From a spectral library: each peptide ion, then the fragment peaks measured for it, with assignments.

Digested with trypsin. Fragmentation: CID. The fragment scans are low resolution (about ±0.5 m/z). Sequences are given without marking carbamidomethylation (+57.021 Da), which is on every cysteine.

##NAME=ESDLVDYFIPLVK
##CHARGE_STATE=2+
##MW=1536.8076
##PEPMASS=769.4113
m/z (Th)  rel_int   ion
-----------------------------
399.1     8
427.1     13        b4-H2O
445.1     7         b4
456.3     100       y4
457.2     25        y4 13C
526.2     17        b5-H2O
544.1     19        b5
569.3     28        y5
570.3     11        y5 13C
641.2     8         b6-H2O
659.1     8         b6
697.8     28
716.4     25        y6
717.4     14        y6 13C
751.3     8
752.2     7
804.3     7         b7-H2O
822.2     11        b7
851.6     12
852.4     8
879.4     18        y7
880.5     11        y7 13C
881.4     7
936.6     17
937.4     14
951.3     14        b8-H2O
952.2     10        b8-H2O 13C
969.3     13        b8
973.2     7
994.5     53        y8
995.5     45
996.4     12
1064.4    12        b9-H2O
1065.4    8         b9-H2O 13C
1082.4    38        b9
1083.4    30        b9 13C
1093.5    18        y9
1094.5    14        y9 13C
1391.7    10        b12 or y12-NH3
1392.6    7
END
Confidence: 99%